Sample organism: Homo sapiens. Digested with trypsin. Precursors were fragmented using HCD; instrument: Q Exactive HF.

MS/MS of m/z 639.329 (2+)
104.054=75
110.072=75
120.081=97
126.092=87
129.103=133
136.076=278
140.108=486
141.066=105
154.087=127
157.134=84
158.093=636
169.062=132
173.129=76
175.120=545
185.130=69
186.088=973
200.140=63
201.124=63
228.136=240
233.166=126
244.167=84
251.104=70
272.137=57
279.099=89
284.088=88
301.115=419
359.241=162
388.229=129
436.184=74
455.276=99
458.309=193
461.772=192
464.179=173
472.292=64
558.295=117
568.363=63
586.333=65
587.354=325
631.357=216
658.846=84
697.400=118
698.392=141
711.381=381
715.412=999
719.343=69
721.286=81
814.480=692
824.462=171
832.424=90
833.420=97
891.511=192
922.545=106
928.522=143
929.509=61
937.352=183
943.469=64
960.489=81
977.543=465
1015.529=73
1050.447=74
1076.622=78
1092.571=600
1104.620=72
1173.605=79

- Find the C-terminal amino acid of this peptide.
  R, that is, arginine.

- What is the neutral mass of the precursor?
  1276.643 Da, where the mass equals 2 times (m/z − 1.00728).

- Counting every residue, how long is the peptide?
  It contains 10 residues.

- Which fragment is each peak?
  y1	175.120
y2	359.241
y3	458.309
y4	587.354
y5	715.412
y6	814.480
y7	977.543
y8	1092.571
b2	186.088
b3	301.115
b4	464.179
y5-H2O	697.400
y5-NH3	698.392
b2-NH3	169.062
b3-NH3	284.088
a2	158.093
a4	436.184
internal VQ-CO	200.140
internal VQ	228.136
internal DY-CO	251.104
internal DY	279.099
imm(Y)	136.076

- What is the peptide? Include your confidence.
  NADYVQEVK(+56.03)R, probable, 90%